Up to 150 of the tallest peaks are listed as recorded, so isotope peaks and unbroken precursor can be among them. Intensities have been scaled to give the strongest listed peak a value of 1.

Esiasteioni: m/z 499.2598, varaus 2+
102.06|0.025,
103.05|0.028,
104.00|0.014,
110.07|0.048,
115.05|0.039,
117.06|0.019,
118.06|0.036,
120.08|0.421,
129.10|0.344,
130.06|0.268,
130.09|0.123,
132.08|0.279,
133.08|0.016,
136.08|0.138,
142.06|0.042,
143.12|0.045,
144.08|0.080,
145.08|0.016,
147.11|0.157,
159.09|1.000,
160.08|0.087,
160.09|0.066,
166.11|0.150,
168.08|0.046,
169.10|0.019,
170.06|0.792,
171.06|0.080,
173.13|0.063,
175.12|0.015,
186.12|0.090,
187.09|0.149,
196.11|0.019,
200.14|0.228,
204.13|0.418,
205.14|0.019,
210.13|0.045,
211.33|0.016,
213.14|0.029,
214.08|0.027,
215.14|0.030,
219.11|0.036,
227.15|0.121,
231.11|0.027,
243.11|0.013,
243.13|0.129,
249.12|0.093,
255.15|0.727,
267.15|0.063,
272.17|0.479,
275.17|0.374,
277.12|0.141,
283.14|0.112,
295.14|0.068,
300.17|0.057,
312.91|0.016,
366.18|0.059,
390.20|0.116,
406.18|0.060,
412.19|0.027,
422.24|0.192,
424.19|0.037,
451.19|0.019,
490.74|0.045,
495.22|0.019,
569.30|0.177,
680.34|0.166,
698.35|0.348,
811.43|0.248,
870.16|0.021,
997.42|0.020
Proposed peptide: WLEFFAGK
Probability correct: 0.99
Chemical formula: C51H68N10O11 | Share of listed intensity explained: 59% | Bond coverage: 7 of 7 | Precursor neutral mass: 996.505 Da
Peak labels: 159.09: W immonium, 272.17: a(2), 120.08: F immonium, 204.13: y(2), 275.17: y(3), 698.35: y(6), 129.10: y(1)-H2O, 811.43: y(7), 422.24: y(4), 569.30: y(5), 680.34: y(6)-H2O, 147.11: y(1), 277.12: int. EF, 243.13: int. LE, 130.09: y(1)-NH3, 390.20: int. LEF, 249.12: int. EF-CO, 186.12: y(2)-H2O, 295.14: int. FF, 160.09: W immonium M+1, 267.15: int. FF-CO, 406.18: int. EFF-H2O, 366.18: int. FFA, 300.17: b(2), 490.74: parent-NH3(2+), 424.19: int. EFF, 219.11: int. FA, 215.14: int. LE-CO, 102.06: E immonium, 495.22: int. EFFA, 205.14: y(2) M+1

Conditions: Enzyme used for proteolysis: trypsin. Analysis was carried out on Q Exactive. Multiply charged fragments may be listed at their singly charged m/z, since the data were charge-deconvoluted.